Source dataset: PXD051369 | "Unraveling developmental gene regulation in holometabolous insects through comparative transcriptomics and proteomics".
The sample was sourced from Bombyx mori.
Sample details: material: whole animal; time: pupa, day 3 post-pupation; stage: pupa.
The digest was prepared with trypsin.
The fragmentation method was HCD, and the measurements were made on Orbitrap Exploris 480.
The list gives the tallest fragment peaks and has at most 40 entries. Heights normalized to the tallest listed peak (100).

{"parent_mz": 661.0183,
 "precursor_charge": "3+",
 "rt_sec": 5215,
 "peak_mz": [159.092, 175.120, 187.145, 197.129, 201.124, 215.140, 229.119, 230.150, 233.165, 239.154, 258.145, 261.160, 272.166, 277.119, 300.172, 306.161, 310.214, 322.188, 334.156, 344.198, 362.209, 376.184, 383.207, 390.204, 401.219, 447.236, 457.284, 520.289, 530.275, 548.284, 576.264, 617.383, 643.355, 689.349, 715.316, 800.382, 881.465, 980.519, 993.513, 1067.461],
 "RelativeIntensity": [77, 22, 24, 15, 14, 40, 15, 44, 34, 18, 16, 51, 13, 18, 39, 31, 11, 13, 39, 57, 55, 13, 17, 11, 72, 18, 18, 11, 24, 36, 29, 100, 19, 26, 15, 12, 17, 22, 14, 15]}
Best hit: [+57.0215]-SIYKPILEYQLAEDGGK
Confidence: less likely, 20%
Other contenders: SIYK[+57.0215]PILEYQLAEDGGK (less likely, 15%)
Measured neutral mass: 1980.033 Da
Labelled peaks (best match): 230.150 (a2) | 258.145 (b2) | 261.160 (y3) | 376.184 (y4) | 576.264 (y6) | 689.349 (y7) | 800.382 (y8-NH3)